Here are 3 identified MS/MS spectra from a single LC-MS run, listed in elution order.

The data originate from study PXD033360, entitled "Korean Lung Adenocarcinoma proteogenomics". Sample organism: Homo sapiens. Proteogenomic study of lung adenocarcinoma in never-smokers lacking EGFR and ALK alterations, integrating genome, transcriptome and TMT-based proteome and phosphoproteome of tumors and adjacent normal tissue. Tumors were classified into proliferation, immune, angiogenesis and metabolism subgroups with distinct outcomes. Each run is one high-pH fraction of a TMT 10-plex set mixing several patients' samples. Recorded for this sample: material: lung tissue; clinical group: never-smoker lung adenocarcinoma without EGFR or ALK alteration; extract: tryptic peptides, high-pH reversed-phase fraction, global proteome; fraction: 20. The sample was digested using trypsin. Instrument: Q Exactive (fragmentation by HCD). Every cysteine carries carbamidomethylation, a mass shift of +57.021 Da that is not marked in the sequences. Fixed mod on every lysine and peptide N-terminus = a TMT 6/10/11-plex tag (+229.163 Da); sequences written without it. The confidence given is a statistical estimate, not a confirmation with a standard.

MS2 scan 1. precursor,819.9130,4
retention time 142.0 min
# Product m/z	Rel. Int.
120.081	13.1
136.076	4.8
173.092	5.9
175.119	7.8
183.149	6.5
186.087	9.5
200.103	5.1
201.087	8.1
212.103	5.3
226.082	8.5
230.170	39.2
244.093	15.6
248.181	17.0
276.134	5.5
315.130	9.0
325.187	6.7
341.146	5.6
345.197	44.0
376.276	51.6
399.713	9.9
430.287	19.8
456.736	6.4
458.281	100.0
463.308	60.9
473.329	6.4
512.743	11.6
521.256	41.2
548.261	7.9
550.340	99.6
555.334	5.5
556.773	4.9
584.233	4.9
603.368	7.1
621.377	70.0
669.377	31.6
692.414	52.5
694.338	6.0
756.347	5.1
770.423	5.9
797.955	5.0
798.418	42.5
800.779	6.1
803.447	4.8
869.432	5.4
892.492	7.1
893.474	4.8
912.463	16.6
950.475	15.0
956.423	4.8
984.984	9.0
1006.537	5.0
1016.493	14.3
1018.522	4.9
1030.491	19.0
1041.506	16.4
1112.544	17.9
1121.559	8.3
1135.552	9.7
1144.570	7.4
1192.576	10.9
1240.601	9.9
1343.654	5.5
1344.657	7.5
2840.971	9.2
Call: DIPNENEAQFQIRDCPLNAEAASSK with an M+1 precursor
Est. probability: 0.99
Ion assignments: 120.08: F immonium | 173.09: internal EA-CO | 186.09: internal NA | 200.10: internal AQ | 201.09: internal EA | 212.10: internal PN | 226.08: internal NE-H2O | 230.17: whole tag | 244.09: internal NE | 276.13: internal QF | 315.13: internal NEA | 325.19: internal IPN | 341.15: internal PNE | 345.20: b1 | 376.28: y1 | 430.29: a2 | 458.28: b2 | 463.31: y2 | 550.34: y3 | 555.33: b3 | 584.23: internal PNENE | 603.37: y4-H2O | 621.38: y4 | 669.38: b4 | 692.41: y5 | 770.42: a5 | 798.42: b5 | 803.45: y6-H2O | 892.49: y7 | 912.46: b6 | 950.48: b14(2+) | 1006.54: y8 | 1018.52: y16(2+) | 1030.49: b15(2+) | 1041.51: b7 | 1112.54: b8 | 1135.55: b17(2+) | 1192.58: b18(2+) | 1240.60: b9

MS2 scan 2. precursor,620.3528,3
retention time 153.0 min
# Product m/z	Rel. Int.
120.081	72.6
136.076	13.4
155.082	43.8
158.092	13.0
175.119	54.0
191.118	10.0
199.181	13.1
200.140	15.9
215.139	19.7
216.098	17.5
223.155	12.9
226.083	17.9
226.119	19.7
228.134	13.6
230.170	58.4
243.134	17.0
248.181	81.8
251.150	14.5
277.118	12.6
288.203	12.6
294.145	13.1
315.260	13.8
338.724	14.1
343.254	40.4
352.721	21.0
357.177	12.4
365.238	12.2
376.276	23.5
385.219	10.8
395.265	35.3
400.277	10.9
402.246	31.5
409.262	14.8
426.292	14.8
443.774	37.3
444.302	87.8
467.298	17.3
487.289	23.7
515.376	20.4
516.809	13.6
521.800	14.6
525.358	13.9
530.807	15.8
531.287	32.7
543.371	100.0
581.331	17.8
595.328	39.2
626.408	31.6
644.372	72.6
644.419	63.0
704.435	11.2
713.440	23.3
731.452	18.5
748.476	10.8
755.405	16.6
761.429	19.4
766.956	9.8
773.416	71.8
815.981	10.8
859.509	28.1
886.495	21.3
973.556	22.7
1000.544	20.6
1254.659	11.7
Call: LTVTSQNLQ(deam)LENLR
Est. probability: 0.99
Ion assignments: 158.09: y1-NH3 | 175.12: y1 | 200.14: internal NL-CO | 215.14: internal LQ(deam)-CO | 216.10: internal SQ | 228.13: internal NL | 230.17: whole tag | 243.13: internal LQ(deam) | 288.20: y2 | 315.26: a1 | 343.25: b1 | 357.18: internal NLQ(deam) | 385.22: y3-NH3 | 402.25: y3 | 426.29: b2-H2O | 444.30: b2 | 515.38: a3 | 525.36: b3-H2O | 531.29: y4 | 543.37: b3 | 626.41: b4-H2O | 644.37: y5 | 644.42: b4 | 713.44: b5-H2O | 731.45: b5 | 755.41: y6-H2O | 773.42: y6 | 859.51: b6 | 886.50: y7 | 973.56: b7 | 1000.54: y8

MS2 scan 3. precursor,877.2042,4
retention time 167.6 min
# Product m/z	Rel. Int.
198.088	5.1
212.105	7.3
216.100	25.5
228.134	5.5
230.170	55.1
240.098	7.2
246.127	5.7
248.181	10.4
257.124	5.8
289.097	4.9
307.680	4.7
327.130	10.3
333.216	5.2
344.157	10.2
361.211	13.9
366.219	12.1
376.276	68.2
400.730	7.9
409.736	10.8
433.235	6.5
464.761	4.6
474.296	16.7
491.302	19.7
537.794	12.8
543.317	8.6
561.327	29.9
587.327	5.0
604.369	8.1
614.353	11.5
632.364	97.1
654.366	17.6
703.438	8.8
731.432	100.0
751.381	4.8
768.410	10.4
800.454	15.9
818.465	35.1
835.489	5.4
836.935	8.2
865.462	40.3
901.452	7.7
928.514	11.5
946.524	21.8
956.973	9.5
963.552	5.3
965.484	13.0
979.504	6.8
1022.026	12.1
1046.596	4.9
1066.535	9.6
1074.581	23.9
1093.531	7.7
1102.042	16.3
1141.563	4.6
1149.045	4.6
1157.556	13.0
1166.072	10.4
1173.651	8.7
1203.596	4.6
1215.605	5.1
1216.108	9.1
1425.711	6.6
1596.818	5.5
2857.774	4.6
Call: MLSAVSQQVQCIQEALREHSNPNYDK with an M+2 precursor
Est. probability: 0.99
Ion assignments: 198.09: internal SQ-H2O | 212.11: internal NP | 216.10: internal SQ | 228.13: internal QV | 230.17: whole tag | 257.12: internal QQ | 289.10: internal QC | 333.22: a1 | 344.16: internal SQQ | 361.21: b1 | 376.28: y1 | 433.24: y5(2+) | 474.30: b2 | 491.30: y2 | 543.32: b3-H2O | 561.33: b3 | 604.37: a4 | 614.35: b4-H2O | 632.36: b4 | 654.37: y3 | 703.44: a5 | 731.43: b5 | 751.38: y4-NH3 | 768.41: y4 | 800.45: b6-H2O | 818.47: b6 | 836.94: y12(2+) | 865.46: y5 | 901.45: y13(2+) | 928.51: b7-H2O | 946.52: b7 | 956.97: y14-NH3(2+) | 965.48: y14(2+) | 979.50: y6 | 1022.03: y15(2+) | 1066.54: y7 | 1074.58: b8 | 1093.53: y16-NH3(2+) | 1102.04: y16(2+) | 1157.56: y17-NH3(2+) | 1166.07: y17(2+) | 1173.65: b9 | 1203.60: y8 | 1215.61: y18(2+) | 1216.11: y18(2+) 13C | 1425.71: b23(2+)